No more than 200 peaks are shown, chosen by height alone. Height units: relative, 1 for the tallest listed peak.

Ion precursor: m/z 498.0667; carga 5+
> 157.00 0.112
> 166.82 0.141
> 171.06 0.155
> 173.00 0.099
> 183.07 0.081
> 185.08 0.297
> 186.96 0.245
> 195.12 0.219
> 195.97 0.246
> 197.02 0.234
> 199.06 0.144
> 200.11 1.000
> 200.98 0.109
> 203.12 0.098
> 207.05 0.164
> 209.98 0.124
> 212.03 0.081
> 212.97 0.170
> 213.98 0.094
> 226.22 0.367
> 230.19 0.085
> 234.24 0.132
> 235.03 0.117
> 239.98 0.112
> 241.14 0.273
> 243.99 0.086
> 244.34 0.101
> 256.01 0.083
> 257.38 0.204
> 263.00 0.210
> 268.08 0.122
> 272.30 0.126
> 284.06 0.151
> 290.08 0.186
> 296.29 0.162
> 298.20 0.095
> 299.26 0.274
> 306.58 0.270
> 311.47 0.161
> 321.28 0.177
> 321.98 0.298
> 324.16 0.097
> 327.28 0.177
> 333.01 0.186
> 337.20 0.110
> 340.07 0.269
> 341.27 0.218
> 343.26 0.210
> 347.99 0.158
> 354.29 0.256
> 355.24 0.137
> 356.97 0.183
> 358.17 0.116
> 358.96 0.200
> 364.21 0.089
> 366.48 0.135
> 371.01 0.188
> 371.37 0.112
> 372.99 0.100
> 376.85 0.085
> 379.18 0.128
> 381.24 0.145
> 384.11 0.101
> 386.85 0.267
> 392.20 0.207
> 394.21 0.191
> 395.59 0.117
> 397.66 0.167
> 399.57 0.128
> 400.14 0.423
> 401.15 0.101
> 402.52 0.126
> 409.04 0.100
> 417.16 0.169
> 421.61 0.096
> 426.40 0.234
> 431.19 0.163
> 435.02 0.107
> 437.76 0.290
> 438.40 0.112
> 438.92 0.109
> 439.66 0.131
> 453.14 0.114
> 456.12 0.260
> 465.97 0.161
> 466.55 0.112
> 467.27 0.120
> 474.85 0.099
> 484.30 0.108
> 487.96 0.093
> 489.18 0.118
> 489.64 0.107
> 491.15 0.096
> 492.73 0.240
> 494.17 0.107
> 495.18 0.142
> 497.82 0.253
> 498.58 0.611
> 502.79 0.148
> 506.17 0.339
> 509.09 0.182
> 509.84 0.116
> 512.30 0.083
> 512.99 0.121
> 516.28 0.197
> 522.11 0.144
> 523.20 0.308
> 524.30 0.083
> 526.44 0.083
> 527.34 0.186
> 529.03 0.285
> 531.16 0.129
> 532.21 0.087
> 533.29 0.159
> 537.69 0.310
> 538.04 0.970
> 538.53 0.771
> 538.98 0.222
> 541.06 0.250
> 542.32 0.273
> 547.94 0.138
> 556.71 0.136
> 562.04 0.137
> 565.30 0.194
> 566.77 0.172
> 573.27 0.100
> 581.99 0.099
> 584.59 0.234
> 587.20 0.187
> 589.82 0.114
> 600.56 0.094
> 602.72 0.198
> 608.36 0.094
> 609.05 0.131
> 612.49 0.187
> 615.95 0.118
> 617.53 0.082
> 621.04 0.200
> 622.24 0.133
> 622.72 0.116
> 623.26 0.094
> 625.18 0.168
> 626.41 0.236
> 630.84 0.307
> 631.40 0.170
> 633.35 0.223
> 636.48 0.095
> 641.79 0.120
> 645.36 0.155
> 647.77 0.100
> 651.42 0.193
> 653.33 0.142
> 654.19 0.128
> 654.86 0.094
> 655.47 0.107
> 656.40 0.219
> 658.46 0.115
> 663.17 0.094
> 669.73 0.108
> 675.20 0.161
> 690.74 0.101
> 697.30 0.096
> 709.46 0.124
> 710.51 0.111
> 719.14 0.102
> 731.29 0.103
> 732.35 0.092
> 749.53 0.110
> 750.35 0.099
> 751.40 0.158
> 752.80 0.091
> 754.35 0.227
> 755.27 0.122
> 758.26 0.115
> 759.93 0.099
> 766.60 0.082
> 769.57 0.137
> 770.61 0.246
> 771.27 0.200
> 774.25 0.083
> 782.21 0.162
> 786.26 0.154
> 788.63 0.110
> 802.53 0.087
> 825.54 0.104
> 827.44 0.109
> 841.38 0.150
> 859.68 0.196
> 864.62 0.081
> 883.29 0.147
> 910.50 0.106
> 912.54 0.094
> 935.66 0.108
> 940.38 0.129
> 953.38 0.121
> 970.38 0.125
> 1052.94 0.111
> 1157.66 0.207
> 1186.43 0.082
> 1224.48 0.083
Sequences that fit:
* AKVTLQKPGESSGEGLRPQMASSK [99%]
Mods: none; Intensity explained: 14%; Backbone bonds with an ion: 9 of 23; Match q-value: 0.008; Protein's organism: Homo sapiens
Interpreted peaks:
mz,ion
234.24,y(2)
392.20,y(4)
523.20,y(5)
651.42,y(6)
538.04,y(10)^2
630.84,y(12)^2
200.11,b(2)
299.26,b(3)
400.14,b(4)
506.17,y(5)-17
321.28,y(3) or b(6)^2
401.15,b(4) M+1
524.30,y(5) M+1

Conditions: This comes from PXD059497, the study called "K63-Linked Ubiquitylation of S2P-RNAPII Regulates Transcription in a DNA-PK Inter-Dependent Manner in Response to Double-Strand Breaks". Origin (species): Homo sapiens. The sample: strain: U2OS; material: cell lysate immunoprecipitate; treatment: neocarzinostatin; time: 2 h; antibody: S2P-RNAPII; extract: immunoprecipitation, on-bead digestion. Digestion enzyme: trypsin. Instrument and fragmentation method: Orbitrap Fusion Lumos, HCD. Low-resolution MS/MS; allow 0.5 m/z on fragment masses.